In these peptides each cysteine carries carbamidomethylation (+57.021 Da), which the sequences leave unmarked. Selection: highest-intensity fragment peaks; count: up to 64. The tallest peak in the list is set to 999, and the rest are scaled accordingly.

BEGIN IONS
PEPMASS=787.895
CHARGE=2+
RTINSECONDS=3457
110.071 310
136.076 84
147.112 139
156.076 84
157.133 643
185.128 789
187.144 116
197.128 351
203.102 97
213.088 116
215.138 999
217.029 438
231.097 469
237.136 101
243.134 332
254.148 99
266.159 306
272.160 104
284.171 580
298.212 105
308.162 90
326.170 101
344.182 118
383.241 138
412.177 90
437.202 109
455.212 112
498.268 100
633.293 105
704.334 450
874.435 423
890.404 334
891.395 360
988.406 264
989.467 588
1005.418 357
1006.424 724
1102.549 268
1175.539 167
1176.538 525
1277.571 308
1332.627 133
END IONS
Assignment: EITELDGIAGYEHK, probability 90%
Mods: none
Calculated monoisotopic mass: 1573.7624 Da
Intensity explained: 42%
Bond coverage: 9 of 13
Source protein: Glutamyl aminopeptidase (pepA, A0AAX1K2Q9)
Taxon: Streptococcus mutans
Observed mass: 1573.775 Da
Order not shown by the fragments: E1-I2, G7-I8, G10-E12
Ions assigned: [(147.11, "y(1)"), (284.17, "y(2)"), (633.29, "y(5)"), (704.33, "y(6)"), (874.44, "y(8)"), (989.47, "y(9)"), (1102.55, "y(10)"), (1332.63, "y(12)"), (243.13, "b(2)"), (344.18, "b(3)"), (266.16, "y(2)-H2O"), (326.17, "b(3)-H2O"), (455.21, "b(4)-H2O"), (215.14, "a(2)"), (110.07, "imm. H"), (136.08, "imm. Y")]

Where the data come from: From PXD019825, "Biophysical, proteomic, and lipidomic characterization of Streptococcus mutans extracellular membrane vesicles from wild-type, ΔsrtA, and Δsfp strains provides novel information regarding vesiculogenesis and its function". Sampled organism(s): Streptococcus mutans serotype C. The sample: material: cytoplasmic membrane; medium: Terleckyj defined medium; genotype: srtA deletion. Digest: trypsin. The experiment used Q Exactive HF as its mass spectrometer.